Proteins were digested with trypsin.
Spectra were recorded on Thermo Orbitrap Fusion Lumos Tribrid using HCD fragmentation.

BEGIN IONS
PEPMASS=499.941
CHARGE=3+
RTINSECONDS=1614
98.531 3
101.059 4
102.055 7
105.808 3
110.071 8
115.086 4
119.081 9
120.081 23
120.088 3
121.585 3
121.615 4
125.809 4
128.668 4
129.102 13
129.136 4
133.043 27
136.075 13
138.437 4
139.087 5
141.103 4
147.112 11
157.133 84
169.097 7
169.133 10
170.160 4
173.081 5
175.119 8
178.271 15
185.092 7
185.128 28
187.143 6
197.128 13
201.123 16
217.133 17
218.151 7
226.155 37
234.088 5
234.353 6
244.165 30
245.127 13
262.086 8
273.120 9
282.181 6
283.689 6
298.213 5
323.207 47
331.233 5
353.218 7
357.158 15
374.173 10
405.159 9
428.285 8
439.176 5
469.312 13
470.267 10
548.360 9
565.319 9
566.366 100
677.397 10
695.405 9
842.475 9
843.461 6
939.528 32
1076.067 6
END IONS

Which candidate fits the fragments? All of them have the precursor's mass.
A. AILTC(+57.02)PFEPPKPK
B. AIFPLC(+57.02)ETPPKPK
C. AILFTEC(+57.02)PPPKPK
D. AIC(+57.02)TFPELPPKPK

Option A, AILTC(+57.02)PFEPPKPK. Ion matches (b and y): 11 for A, 6 for B, 7 for C and 6 for D.

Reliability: confident, 99%
Fragment assignments: 566.366 is y5, 157.133 is a2, 323.207 is PPK internal, 226.155 is y2-18, 939.528 is y8, 244.165 is y2, 185.128 is b2, 133.043 is C(cam) immonium, 120.081 is F immonium, 217.133 is PF-28 internal, 469.312 is y4, 129.102 is y1-18, 245.127 is PF internal, 147.112 is y1, 374.173 is PFE internal, 677.397 is y6-18, 470.267 is y8^2+, 842.475 is y7, 695.405 is y6, 405.159 is C(+57.02)PF internal, 262.086 is TC(+57.02) internal, 102.055 is E immonium, 283.689 is y5^2+, 298.213 is b3, 234.088 is TC(+57.02)-28 internal